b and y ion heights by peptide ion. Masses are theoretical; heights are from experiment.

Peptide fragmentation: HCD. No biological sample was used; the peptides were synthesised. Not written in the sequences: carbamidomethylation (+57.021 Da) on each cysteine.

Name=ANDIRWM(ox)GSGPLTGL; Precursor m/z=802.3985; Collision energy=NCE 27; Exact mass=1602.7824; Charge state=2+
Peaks
132.102 = 15 (y1)
186.087 = 9 (b2)
189.123 = 25 (y2)
290.171 = 80 (y3)
301.114 = 35 (b3)
403.255 = 1 (y4)
414.198 = 6 (b4)
500.308 = 38 (y5)
552.748 = 20 (b10 2+)
557.329 = 25 (y6)
570.299 = 36 (b5)
601.275 = 43 (b11 2+)
657.817 = 37 (b12 2+)
701.383 = 14 (y8)
708.340 = 97 (b13 2+)
736.851 = 26 (b14 2+)
756.379 = 15 (b6)
848.418 = 4 (y9)
903.414 = 48 (b7)
960.436 = 19 (b8)
1034.498 = 9 (y10)
1047.468 = 45 (b9)
1104.489 = 100 (b10)
1190.599 = 19 (y11)
1303.683 = 4 (y12)
1314.626 = 90 (b12)
1415.674 = 5 (b13)
1418.710 = 5 (y13)
1472.695 = 4 (b14)

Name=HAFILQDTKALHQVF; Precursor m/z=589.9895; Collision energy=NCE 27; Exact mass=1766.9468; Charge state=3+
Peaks
166.086 = 100 (y1)
209.103 = 20 (b2)
265.155 = 10 (y2)
469.256 = 10 (b4)
472.272 = 10 (y8 2+)
530.272 = 5 (y4)
582.340 = 15 (b5)
688.378 = 50 (b12 2+)
714.393 = 5 (y6)
752.407 = 20 (b13 2+)
780.433 = 10 (y13 2+)
801.941 = 35 (b14 2+)
825.425 = 15 (b7)

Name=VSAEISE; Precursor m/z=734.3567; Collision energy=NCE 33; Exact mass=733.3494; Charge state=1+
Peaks
148.060 = 5 (y1)
187.108 = 14 (b2)
235.092 = 23 (y2)
258.145 = 10 (b3)
348.177 = 7 (y3)
387.187 = 100 (b4)
477.219 = 1 (y4)
500.271 = 8 (b5)
587.304 = 2 (b6)

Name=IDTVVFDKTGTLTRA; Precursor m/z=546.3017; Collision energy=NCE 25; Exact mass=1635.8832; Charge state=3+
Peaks
229.118 = 29 (b2)
330.166 = 12 (b3)
347.204 = 2 (y3)
360.206 = 2 (y7 2+)
424.253 = 4 (y8 2+)
429.234 = 12 (b4)
460.288 = 3 (y4)
481.767 = 8 (y9 2+)
528.303 = 4 (b5)
555.301 = 44 (y10 2+)
561.336 = 2 (y5)
604.835 = 100 (y11 2+)
618.357 = 7 (y6)
654.370 = 30 (y12 2+)
696.374 = 3 (b13 2+)
704.893 = 82 (y13 2+)
719.405 = 7 (y7)
762.407 = 59 (y14 2+)
847.500 = 2 (y8)
962.527 = 3 (y9)
1109.595 = 2 (y10)

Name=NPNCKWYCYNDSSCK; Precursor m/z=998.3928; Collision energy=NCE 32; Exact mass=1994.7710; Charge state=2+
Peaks
212.103 = 43 (b2)
307.143 = 49 (y2)
326.146 = 13 (b3)
394.175 = 37 (y3)
481.208 = 85 (y4)
482.211 = 8 (b7 2+)
486.177 = 15 (b4)
596.234 = 30 (y5)
614.271 = 13 (b5)
710.277 = 31 (y6)
755.808 = 10 (y11 2+)
800.351 = 27 (b6)
835.823 = 13 (y12 2+)
873.341 = 50 (y7)
892.845 = 23 (y13 2+)
941.371 = 69 (y14 2+)
963.414 = 10 (b7)
1033.371 = 79 (y8)
1196.435 = 100 (y9)
1382.514 = 73 (y10)
1510.609 = 13 (y11)

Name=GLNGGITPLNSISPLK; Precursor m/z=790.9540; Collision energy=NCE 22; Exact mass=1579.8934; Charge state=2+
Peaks
147.113 = 4 (y1)
171.113 = 3 (b2)
285.156 = 5 (b3)
342.177 = 10 (b4)
357.250 = 11 (y3)
399.199 = 10 (b5)
444.282 = 13 (y4)
512.283 = 19 (b6)
535.316 = 2 (y10 2+)
613.330 = 20 (b7)
644.398 = 5 (y6)
648.880 = 2 (y13 2+)
705.901 = 22 (y14 2+)
758.441 = 4 (y7)
823.467 = 3 (b9)
937.510 = 2 (b10)
968.578 = 84 (y9)
1069.625 = 100 (y10)
1137.626 = 5 (b12)
1182.709 = 16 (y11)
1224.658 = 4 (b13)
1239.731 = 15 (y12)
1296.752 = 14 (y13)
1410.795 = 3 (y14)
1434.795 = 2 (b15)

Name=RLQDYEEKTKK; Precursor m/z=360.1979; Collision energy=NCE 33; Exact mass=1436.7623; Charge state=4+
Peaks
147.113 = 32 (y1)
199.629 = 6 (b3 2+)
270.192 = 100 (b2)
275.208 = 14 (y2)
376.255 = 23 (y3)
398.251 = 15 (b3)
463.253 = 10 (y7 2+)
504.350 = 12 (y4)
513.278 = 26 (b4)
520.767 = 3 (y8 2+)
633.393 = 18 (y5)
762.436 = 14 (y6)

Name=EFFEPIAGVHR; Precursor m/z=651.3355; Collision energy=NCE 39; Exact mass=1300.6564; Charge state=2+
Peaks
175.119 = 55 (y1)
277.118 = 47 (b2)
312.178 = 7 (y2)
375.224 = 7 (y7 2+)
411.246 = 2 (y3)
424.187 = 4 (b3)
468.268 = 15 (y4)
539.305 = 35 (y5)
652.389 = 11 (y6)
749.442 = 100 (y7)
878.484 = 14 (y8)
1025.553 = 12 (y9)

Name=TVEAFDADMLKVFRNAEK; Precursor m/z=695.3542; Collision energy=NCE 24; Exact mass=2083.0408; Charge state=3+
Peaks
201.123 = 28 (b2)
330.166 = 6 (b3)
401.203 = 3 (b4)
618.350 = 1 (y10 2+)
711.382 = 4 (y12 2+)
768.896 = 9 (y13 2+)
842.430 = 20 (y14 2+)
869.435 = 1 (b15 2+)
877.948 = 28 (y15 2+)
942.470 = 100 (y16 2+)
992.004 = 1 (y17 2+)

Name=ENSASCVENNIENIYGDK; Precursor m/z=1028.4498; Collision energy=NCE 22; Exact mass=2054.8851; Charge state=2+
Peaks
147.113 = 6 (y1)
244.093 = 6 (b2)
262.140 = 8 (y2)
319.161 = 62 (y3)
331.125 = 7 (b3)
402.162 = 11 (b4)
482.225 = 100 (y4)
489.194 = 9 (b5)
595.309 = 17 (y5)
649.225 = 8 (b6)
709.352 = 39 (y6)
748.293 = 17 (b7)
784.357 = 6 (y13 2+)
827.872 = 13 (y14 2+)
838.394 = 56 (y7)
863.391 = 9 (y15 2+)
877.336 = 13 (b8)
906.907 = 30 (y16 2+)
951.478 = 24 (y8)
963.929 = 3 (y17 2+)
991.379 = 8 (b9)
1065.521 = 29 (y9)
1105.422 = 7 (b10)
1179.564 = 50 (y10)
1218.505 = 17 (b11)
1308.607 = 93 (y11)
1347.548 = 8 (b12)
1407.675 = 33 (y12)
1461.591 = 5 (b13)
1567.706 = 28 (y13)
1574.675 = 20 (b14)
1654.738 = 35 (y14)
1725.775 = 6 (y15)
1737.738 = 9 (b15)
1794.760 = 1 (b16)
1812.807 = 2 (y16)
1909.787 = 2 (b17)